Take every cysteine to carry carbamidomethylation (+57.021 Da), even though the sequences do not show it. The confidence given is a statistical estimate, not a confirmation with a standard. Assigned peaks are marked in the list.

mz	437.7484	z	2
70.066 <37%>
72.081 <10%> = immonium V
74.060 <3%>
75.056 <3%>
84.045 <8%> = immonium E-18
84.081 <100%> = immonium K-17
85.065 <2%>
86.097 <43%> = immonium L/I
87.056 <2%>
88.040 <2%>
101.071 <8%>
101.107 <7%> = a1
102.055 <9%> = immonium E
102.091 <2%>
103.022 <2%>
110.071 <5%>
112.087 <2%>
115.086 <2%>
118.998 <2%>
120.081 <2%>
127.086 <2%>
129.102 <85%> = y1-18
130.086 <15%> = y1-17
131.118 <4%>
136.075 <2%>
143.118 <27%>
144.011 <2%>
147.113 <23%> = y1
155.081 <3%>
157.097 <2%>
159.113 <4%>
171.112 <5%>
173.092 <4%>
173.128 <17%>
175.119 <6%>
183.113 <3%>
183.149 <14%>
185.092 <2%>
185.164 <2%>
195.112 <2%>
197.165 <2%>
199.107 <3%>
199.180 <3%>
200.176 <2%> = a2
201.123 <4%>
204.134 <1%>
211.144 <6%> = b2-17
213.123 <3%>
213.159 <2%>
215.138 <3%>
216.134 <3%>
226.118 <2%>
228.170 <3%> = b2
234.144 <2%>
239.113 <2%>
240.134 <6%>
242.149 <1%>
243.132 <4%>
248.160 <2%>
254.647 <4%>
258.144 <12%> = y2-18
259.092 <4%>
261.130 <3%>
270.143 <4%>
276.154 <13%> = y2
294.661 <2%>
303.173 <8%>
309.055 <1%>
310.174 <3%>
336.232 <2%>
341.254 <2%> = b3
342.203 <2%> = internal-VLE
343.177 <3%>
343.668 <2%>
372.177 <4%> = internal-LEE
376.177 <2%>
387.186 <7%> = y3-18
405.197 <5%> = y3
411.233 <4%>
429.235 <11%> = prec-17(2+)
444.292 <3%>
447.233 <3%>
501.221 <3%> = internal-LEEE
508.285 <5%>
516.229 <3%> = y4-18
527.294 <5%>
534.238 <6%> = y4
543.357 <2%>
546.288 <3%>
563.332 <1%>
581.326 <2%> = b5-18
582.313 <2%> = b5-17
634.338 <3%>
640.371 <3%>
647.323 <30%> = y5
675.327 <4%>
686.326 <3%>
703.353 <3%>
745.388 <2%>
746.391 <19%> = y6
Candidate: KVLEEEK
P(correct): 99%
Close rivals: none found
Error: +1.7 ppm | Bond coverage: 6 of 6 | Measured neutral mass: 873.482 Da

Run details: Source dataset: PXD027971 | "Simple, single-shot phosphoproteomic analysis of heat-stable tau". Organisms in this study: Macaca mulatta and Rattus norvegicus. Recorded for this sample: material: dorsolateral prefrontal cortex; time: 19.5 years of age; age group: aged, low tau phosphorylation; extract: heat-stable fraction, total lysate (unenriched). Digestion: trypsin. The instrument was Q Exactive.